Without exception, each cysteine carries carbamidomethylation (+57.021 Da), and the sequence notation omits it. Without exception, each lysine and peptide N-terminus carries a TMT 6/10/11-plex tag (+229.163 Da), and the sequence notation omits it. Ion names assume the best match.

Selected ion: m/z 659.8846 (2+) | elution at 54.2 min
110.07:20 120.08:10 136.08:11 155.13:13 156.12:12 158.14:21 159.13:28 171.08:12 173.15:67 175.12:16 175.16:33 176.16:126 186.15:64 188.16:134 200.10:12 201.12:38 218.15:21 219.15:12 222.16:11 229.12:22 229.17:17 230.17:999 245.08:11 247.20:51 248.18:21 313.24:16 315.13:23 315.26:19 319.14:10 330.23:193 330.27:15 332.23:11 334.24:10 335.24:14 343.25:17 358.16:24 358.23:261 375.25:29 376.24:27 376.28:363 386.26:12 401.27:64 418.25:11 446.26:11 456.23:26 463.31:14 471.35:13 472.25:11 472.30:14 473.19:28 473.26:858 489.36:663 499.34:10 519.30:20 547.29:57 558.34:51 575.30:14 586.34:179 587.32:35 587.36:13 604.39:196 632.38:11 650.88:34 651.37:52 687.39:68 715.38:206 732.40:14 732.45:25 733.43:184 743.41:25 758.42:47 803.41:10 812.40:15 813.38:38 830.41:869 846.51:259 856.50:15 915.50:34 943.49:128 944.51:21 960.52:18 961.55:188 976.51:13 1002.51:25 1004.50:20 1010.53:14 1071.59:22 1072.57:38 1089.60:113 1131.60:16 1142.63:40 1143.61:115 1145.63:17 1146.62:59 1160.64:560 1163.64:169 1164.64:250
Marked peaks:
- 376.28: y1 +K
- 489.36: y2 +L
- 604.39: y3 +D
- 733.43: y4 +E
- 846.51: y5 +I
- 961.55: y6 +D
- 358.23: b1 +Q
- 473.26: b2 +D
- 586.34: b3 +I
- 715.38: b4 +E
- 830.41: b5 +D
- 943.49: b6 +L
- 471.35: y2-H2O
- 587.36: y3-NH3
- 944.51: y6-NH3
- 456.23: b2-NH3
- 812.40: b5-H2O
- 813.38: b5-NH3
- 330.23: a1
- 558.34: a3
- 687.39: a4
- 915.50: a6
- 650.88: precursor-H2O++
- 651.37: precursor-NH3++
- 201.12: int DI-CO
- 229.12: int DI
- 245.08: int ED
- 358.16: int DIE
- 473.19: int DIED
- 230.17: intact tag
Best hit: QDIEDLK (confidence 99%)
Mods: only the fixed ones; Molecular formula: C52[13C]8H101N11[15N]2O19; Theoretical neutral mass: 1317.7546 Da; Explained intensity: 68%; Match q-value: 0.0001

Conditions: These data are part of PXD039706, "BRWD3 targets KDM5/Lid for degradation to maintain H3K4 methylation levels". The sample was obtained from Drosophila melanogaster. Conditions of this sample: material: embryos; time: 18-24 h after egg laying; extract: anti-HA immunoprecipitation; mixed conditions: BRWD3-HA IP and Oregon-R control IP, 3 replicates each. The peptides result from digestion with trypsin. Mass spectrometer: Orbitrap Fusion. Fragmentation method: HCD.